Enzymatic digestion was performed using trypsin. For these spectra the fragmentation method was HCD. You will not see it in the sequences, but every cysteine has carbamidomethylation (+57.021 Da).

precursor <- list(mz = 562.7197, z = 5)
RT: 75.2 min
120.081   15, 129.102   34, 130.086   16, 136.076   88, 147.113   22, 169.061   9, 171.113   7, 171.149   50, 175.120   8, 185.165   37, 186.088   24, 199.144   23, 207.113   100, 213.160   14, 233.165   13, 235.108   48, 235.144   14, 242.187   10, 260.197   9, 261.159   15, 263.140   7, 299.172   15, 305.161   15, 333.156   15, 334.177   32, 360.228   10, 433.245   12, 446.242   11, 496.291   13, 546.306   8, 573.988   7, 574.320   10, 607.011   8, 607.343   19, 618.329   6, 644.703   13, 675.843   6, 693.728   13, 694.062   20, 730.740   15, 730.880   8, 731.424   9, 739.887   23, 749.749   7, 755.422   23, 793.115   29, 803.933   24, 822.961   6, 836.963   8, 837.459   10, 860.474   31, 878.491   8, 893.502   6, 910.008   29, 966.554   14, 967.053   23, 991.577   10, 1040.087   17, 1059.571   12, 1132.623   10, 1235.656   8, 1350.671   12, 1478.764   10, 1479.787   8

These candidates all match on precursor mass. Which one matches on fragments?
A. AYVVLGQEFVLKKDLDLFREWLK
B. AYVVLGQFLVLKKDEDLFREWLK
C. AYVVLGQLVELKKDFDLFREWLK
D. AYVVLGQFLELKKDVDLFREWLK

B, sequence AYVVLGQFLVLKKDEDLFREWLK. b and y ions matched in the spectrum: 18 for A, 27 for B, 18 for C and 18 for D.

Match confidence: very strong
Assigned peaks: 120.081 is F immonium, 129.102 is y1-H2O, 130.086 is y1-NH3, 136.076 is Y immonium, 147.113 is y1, 171.113 is internal LG, 171.149 is internal VV-CO, 185.165 is internal VL-CO, 186.088 is internal GQ, 199.144 is internal VV, 207.113 is a2, 213.160 is internal VL, 233.165 is internal FL-CO, 235.108 is b2, 235.144 is internal YV-CO, 242.187 is y2-H2O, 260.197 is y2, 261.159 is internal FL, 263.140 is internal YV, 299.172 is internal LGQ, 333.156 is internal GQF, 334.177 is b3, 360.228 is internal FLV, 433.245 is b4, 446.242 is internal LGQF, 496.291 is y7 2+, 546.306 is internal LFRE, 573.988 is y13 3+, 574.320 is y13 3+ iso1, 607.011 is b16 3+, 618.329 is y9 2+, 644.703 is b17 3+, 675.843 is y10 2+, 693.728 is b18 3+, 694.062 is b18 3+ iso1, 730.880 is y11-H2O 2+, 731.424 is y5, 739.887 is y11 2+, 755.422 is y18 3+, 793.115 is y19 3+, 803.933 is y12 2+, 860.474 is y13 2+, 878.491 is b8, 910.008 is b16 2+, 966.554 is b17 2+, 967.053 is b17 2+ iso1, 991.577 is b9, 1040.087 is b18 2+, 1132.623 is y18 2+, 1235.656 is y9, 1350.671 is y10, 1478.764 is y11